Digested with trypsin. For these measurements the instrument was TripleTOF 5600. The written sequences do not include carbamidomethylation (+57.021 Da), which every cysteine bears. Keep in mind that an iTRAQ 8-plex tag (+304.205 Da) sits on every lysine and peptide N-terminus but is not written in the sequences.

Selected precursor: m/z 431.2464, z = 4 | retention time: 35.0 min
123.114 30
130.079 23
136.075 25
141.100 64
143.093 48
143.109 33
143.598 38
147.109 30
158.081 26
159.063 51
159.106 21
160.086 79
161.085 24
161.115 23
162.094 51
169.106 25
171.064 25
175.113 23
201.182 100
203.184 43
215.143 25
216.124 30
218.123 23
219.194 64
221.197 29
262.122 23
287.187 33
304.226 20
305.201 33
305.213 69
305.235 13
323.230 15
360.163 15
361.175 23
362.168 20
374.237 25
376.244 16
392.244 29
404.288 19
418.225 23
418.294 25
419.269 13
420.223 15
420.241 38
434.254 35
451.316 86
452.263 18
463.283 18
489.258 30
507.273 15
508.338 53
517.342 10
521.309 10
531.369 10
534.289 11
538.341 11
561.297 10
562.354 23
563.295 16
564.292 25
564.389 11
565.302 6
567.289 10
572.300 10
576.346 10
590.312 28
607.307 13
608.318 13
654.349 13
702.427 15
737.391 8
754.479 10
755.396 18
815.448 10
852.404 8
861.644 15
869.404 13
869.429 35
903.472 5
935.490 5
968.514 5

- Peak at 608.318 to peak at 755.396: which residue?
  The spacing of 147.078 matches phenylalanine (F), whose residue mass is 147.068.

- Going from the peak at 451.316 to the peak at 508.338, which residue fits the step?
  The gap is 57.022, which matches glycine (G), residue mass 57.021.

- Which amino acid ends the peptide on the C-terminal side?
  It is lysine (K).

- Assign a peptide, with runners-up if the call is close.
  DSTFNVFVGK (very high)

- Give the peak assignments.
  305.213 cleaved tag, 392.244 a1, 420.241 b1, 451.316 y1, 489.258 b2-H2O, 507.273 b2, 508.338 y2, 590.312 b3-H2O, 608.318 b3, 737.391 b4-H2O, 754.479 y4, 755.396 b4, 852.404 b5-NH3, 869.429 b5, 968.514 b6

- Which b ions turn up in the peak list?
  b1, b2, b3, b4, b5 and b6.

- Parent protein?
  Peptidyl-prolyl cis-trans isomerase FKBP9 (Fkbp9, Q9Z247), residues 78 to 87.

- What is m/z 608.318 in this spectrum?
  It is b3 at m/z 608.318: the first 3 residues (DST), charge 1+.